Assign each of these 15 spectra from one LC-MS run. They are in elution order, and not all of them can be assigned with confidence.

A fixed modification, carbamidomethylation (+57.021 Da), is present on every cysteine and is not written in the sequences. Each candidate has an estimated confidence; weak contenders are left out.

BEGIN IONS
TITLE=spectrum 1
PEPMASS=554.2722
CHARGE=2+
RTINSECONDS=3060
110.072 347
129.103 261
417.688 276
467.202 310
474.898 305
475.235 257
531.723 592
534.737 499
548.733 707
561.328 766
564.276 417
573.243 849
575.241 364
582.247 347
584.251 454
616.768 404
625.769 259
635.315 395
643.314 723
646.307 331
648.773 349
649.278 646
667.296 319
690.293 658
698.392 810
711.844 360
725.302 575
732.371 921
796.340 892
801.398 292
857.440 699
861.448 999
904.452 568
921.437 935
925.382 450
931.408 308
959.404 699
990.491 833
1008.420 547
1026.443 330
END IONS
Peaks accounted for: 921.437: y8; 129.103: y1-H2O; 857.440: y8-CH4SO
Possible peptides:
* SVDDVM(ox)ALNK - 60%

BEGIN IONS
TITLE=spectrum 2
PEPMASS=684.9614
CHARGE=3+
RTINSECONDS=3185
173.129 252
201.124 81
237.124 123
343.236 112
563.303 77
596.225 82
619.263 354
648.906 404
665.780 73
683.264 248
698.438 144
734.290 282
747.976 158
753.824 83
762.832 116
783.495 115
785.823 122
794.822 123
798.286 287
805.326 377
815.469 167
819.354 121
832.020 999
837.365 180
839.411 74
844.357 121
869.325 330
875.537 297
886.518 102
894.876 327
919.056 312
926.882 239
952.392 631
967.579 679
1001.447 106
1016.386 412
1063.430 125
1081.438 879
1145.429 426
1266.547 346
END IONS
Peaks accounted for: 596.225: y4; 683.264: y5; 798.286: y6; 869.325: y7; 1016.386: y8; 1145.429: y9; 665.780: y11 2+; 794.822: y13 2+; 926.882: y15 2+; 201.124: b2; 619.263: y5-CH4SO; 734.290: y6-CH4SO; 805.326: y7-CH4SO; 952.392: y8-CH4SO; 1081.438: y9-CH4SO; 1266.547: y11-CH4SO; 785.823: y13-H2O 2+; 894.876: y15-CH4SO 2+; 173.129: a2
Possible peptides:
* TVTYEEGKEFADSCNM(ox)R - 99%
Share of listed intensity explained: 56%

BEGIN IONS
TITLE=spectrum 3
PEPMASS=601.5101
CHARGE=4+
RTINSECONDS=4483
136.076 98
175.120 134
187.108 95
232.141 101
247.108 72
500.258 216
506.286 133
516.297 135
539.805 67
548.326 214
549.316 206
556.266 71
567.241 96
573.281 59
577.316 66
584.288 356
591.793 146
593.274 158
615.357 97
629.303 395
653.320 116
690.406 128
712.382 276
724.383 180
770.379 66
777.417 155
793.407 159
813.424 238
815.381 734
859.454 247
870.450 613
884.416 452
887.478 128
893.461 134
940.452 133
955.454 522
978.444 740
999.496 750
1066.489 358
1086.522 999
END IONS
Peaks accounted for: 175.120: y1; 500.258: y4; 629.303: y5; 815.381: y6; 978.444: y7; 136.076: imm. Y
Possible peptides:
* ATSMDHGM(ox)QYSSIYWETSHR - 45%
* ATSM(ox)DHGMQYSSIYWETSHR - 45%
Probable second peptide in the scan: ISEGTYGAVFR, charge 2, m/z 600.31; its peaks: 549.316: y5; 712.382: y6; 813.424: y7; 870.450: y8; 999.496: y9; 1086.522: y10

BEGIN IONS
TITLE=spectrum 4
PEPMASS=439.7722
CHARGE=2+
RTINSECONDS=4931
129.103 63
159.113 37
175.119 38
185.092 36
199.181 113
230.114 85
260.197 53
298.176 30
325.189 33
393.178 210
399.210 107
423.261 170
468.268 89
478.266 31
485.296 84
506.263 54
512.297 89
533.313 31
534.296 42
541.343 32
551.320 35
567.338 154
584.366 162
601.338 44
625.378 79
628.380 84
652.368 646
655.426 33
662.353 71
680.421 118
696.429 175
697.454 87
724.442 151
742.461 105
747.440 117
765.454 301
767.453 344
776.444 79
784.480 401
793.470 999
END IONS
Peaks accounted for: 260.197: y2; 423.261: y3; 551.320: y4; 652.368: y5; 765.454: y6; 129.103: y1-H2O; 533.313: y4-H2O; 534.296: y4-NH3; 747.440: y6-H2O; 601.338: b5-H2O; 199.181: a2; 393.178: internal TQY; 506.263: internal LTQY
Possible peptides:
* LLTQYLK - 99%
Share of listed intensity explained: 33%
Probable second peptide in the scan: LGLLKPALIHSR, charge 3, m/z 439.95; its peaks: 175.119: y1; 399.210: y3; 512.297: y4; 625.378: y5; 793.470: y7

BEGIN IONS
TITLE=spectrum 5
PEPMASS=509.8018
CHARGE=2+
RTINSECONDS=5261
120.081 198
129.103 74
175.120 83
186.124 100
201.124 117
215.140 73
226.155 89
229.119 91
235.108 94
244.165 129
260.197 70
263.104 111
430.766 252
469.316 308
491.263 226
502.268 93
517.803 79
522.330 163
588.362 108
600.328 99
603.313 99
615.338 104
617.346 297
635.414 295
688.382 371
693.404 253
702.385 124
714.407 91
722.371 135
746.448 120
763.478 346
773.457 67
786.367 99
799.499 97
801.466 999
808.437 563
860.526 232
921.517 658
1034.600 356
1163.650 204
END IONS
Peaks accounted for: 260.197: y2; 522.330: y4; 635.414: y5; 763.478: y6; 860.526: y7; 430.766: y7 2+; 129.103: y1-H2O; 746.448: y6-NH3
Possible peptides:
* TGPQLYVLK - 99%
Share of listed intensity explained: 19%

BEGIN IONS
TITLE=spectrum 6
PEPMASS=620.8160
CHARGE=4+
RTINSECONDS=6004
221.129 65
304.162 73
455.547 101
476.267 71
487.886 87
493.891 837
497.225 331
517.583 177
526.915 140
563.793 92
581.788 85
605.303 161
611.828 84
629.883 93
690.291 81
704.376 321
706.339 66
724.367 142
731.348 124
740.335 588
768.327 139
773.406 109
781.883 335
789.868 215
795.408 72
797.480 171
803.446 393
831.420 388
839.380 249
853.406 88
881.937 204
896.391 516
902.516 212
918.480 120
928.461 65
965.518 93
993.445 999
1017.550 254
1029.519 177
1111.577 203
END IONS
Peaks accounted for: 476.267: y4; 605.303: y5; 704.376: y6; 803.446: y7; 902.516: y8; 928.461: b8; 581.788: b10 2+; 455.547: b12 3+; 740.335: b13 2+; 493.891: b13 3+; 789.868: b14 2+; 526.915: b14 3+
Possible peptides:
* NRRPTSESPHSDDVVVVEGMLR - 90%
Share of listed intensity explained: 37%

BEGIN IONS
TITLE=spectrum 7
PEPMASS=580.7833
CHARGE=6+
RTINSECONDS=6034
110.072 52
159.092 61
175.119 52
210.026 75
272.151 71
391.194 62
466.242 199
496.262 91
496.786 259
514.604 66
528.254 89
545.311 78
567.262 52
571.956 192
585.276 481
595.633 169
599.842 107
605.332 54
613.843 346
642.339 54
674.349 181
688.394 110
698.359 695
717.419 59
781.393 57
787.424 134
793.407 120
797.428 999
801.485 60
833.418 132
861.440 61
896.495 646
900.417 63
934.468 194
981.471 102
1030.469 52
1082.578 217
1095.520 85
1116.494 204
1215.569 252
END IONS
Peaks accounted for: 175.119: y1; 496.262: y4; 781.393: y7; 391.194: y7 2+; 981.471: y9; 1095.520: y10; 496.786: b9 2+; 545.311: b10 2+; 613.843: b11 2+; 514.604: b13 3+; 571.956: b15 3+; 595.633: b16 3+; 900.417: b25 3+; 1215.569: y11-NH3; 605.332: b11-NH3 2+; 698.359: b12-NH3 2+; 110.072: imm. H; 159.092: imm. W
Possible peptides:
* RDPVRPSALPHWEGDAFASSAHNAEEGVHSPR - 90%
Share of listed intensity explained: 39%

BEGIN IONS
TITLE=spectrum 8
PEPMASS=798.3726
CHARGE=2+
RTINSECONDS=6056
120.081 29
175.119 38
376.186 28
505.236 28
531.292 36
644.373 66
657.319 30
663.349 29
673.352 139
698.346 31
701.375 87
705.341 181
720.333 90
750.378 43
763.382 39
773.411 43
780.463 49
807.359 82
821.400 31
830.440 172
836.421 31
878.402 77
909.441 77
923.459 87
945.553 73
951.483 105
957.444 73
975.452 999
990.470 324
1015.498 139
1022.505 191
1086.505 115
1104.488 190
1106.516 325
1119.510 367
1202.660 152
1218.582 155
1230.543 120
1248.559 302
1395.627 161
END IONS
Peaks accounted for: 175.119: y1; 531.292: y4; 644.373: y5; 773.411: y6; 830.440: y7; 990.470: y8; 1119.510: y9; 1248.559: y10; 1395.627: y11; 1230.543: y10-H2O; 120.081: imm. F
Possible peptides:
* SLFEECGEIQEVR - 99%
Share of listed intensity explained: 31%
Probable second peptide in the scan: FDILEPASGGTASGDR, charge 2, m/z 796.88; its peaks: 376.186: b3; 505.236: y5; 720.333: y8; 807.359: y9; 878.402: y10; 975.452: y11; 1104.488: y12

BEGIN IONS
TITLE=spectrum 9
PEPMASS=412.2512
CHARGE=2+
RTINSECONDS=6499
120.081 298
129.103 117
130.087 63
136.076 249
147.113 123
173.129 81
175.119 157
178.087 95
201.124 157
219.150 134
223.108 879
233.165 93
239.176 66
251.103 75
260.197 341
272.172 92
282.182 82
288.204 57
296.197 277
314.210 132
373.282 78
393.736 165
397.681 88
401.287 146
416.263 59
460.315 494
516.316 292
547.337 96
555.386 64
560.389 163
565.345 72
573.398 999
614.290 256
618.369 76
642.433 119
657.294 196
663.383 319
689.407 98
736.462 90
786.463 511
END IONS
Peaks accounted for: 147.113: y1; 260.197: y2; 373.282: y3; 460.315: y4; 573.398: y5; 736.462: y6; 251.103: b2; 129.103: y1-H2O; 130.087: y1-NH3; 555.386: y5-H2O; 223.108: a2; 173.129: internal LS-CO; 201.124: internal LS; 296.197: internal LSI-H2O; 314.210: internal LSI; 136.076: imm. Y
Possible peptides:
* SYLSILK - 99%
Share of listed intensity explained: 53%

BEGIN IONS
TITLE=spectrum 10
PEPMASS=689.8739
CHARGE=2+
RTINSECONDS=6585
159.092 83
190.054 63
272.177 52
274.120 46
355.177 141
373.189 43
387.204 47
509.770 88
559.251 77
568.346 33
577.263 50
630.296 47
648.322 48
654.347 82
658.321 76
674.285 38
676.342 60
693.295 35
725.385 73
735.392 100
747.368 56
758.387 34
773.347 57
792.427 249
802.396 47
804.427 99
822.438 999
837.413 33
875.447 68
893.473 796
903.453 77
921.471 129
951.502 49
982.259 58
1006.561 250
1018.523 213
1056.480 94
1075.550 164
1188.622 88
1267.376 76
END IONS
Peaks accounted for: 654.347: y6; 822.438: y8; 893.473: y9; 1006.561: y10; 373.189: b3; 804.427: y8-H2O; 355.177: b3-H2O; 274.120: internal SW; 387.204: internal SWI; 577.263: internal PAGSYT; 159.092: imm. W
Possible peptides:
* VSWIAPAGSYTVK - 90%
Share of listed intensity explained: 54%

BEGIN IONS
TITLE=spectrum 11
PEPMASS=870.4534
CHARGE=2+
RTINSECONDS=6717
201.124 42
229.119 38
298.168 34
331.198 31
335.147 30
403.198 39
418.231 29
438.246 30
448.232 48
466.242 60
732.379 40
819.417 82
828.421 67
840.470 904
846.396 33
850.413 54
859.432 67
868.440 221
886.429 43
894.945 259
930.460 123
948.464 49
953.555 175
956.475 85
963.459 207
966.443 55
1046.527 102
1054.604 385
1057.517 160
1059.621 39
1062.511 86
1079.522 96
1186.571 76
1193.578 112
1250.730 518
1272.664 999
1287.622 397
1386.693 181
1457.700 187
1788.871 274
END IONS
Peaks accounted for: 840.470: y8; 953.555: y9; 1054.604: y10; 1250.730: y12
Possible peptides:
* (ac)-ASSSDPVTLPANAAQLR - 90%
Share of listed intensity explained: 31%

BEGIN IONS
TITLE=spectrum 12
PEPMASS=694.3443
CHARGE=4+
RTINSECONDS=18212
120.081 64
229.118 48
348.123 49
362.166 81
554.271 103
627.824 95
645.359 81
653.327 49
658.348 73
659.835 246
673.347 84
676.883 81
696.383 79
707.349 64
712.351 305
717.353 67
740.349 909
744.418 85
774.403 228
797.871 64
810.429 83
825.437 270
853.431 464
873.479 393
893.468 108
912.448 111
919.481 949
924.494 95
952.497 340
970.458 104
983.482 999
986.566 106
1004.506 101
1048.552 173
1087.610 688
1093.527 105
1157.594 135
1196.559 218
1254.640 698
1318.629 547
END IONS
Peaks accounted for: 983.482: y8; 1318.629: y11; 659.835: y11 2+; 554.271: b5; 740.349: b6; 853.431: b7; 952.497: b8; 1196.559: b10; 919.481: y8-CH4SO; 1254.640: y11-CH4SO; 627.824: y11-CH4SO 2+; 707.349: y12-H2O 2+; 362.166: b6-NH3 2+; 712.351: a6; 825.437: a7; 229.118: internal VE; 120.081: imm. F
Possible peptides:
* ERGPNWIVEDFLPTHPFFVNM(ox)GR - 90%
Share of listed intensity explained: 67%

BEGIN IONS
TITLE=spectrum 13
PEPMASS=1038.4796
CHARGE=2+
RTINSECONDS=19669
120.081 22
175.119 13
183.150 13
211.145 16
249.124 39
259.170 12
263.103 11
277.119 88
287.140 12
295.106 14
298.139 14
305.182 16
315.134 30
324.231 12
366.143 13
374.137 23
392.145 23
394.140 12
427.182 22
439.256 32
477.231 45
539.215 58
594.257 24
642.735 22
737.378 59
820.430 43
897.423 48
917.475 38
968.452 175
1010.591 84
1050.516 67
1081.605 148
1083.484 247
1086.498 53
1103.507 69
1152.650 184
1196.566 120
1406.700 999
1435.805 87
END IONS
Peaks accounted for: 305.182: y3; 477.231: y5; 737.378: y7; 897.423: y8; 968.452: y9; 1083.484: y10; 1196.566: y11; 1406.700: y13; 277.119: b2; 539.215: b4; 249.124: a2; 183.150: internal PL-CO; 211.145: internal PL; 263.103: internal FD; 324.231: internal PLL; 374.137: internal EFD-H2O; 392.145: internal EFD; 439.256: internal PLLD; 120.081: imm. F
Possible peptides:
* FEFDMPLLDACFLGDSAK - 95%
Share of listed intensity explained: 68%

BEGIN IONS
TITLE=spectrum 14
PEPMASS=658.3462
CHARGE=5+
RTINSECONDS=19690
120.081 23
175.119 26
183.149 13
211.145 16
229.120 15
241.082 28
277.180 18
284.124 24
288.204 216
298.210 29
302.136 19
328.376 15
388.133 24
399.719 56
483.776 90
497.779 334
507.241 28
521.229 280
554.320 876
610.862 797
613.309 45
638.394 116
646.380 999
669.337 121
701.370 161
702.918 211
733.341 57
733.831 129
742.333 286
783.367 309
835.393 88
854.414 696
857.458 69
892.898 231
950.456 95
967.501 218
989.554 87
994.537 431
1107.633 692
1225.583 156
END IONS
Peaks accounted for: 175.119: y1; 288.204: y2; 669.337: y5; 783.367: y6; 854.414: y7; 967.501: y8; 1225.583: y10; 742.333: y12 2+; 835.393: y14 2+; 892.898: y15 2+; 298.210: b3; 701.370: b6; 399.719: b7 2+; 994.537: b9; 497.779: b9 2+; 1107.633: b10; 554.320: b10 2+; 610.862: b11 2+; 646.380: b12 2+; 702.918: b13 2+; 950.456: y8-NH3; 733.341: y12-H2O 2+; 733.831: y12-NH3 2+; 229.120: internal VE; 284.124: internal VDS-H2O; 302.136: internal VDS; 388.133: internal EEE
Possible peptides:
* ILAHHEPPVILALVDSVEEEEIANHEDIR - 99%
Share of listed intensity explained: 90%

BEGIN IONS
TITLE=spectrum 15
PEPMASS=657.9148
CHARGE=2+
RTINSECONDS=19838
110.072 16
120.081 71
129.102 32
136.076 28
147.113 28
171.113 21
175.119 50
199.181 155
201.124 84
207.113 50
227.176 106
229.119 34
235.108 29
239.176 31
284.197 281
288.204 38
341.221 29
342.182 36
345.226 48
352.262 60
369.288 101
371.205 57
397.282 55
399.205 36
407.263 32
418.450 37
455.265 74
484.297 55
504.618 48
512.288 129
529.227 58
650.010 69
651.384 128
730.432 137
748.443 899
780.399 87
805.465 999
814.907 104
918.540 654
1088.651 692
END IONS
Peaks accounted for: 147.113: y1; 407.263: y3; 651.384: y5; 748.443: y6; 805.465: y7; 918.540: y8; 1088.651: y10; 227.176: b2; 284.197: b3; 397.282: b4; 129.102: y1-H2O; 199.181: a2; 369.288: a4; 171.113: internal LG; 341.221: internal GLLG; 342.182: internal PPF; 399.205: internal GPPF; 455.265: internal PPFL; 120.081: imm. F
Possible peptides:
* LLGLLGPPFLFK - 99%
Share of listed intensity explained: 78%

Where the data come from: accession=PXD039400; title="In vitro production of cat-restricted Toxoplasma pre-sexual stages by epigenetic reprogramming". Species listed for the study: Homo sapiens and Toxoplasma gondii RH. Infected human fibroblasts were lysed in cell lysis buffer. Proteins were stacked on a NuPAGE gel and digested in-gel with trypsin. NanoLC-MS/MS used a 200 cm µPAC column, a 360-min gradient and a Q Exactive HF. Experimental condition: strain: RH AP2XII-1 mAID / AP2XI-2 mAID; material: infected human foreskin fibroblast cells; genotype: AP2XII-1 and AP2XI-2 conditional double knockdown (auxin-inducible degron); treatment: indole-3-acetic acid (AP2 depletion); time: 48 h; medium: DMEM with 10% fetal bovine serum. The digest was prepared with trypsin. Run on Q Exactive HF.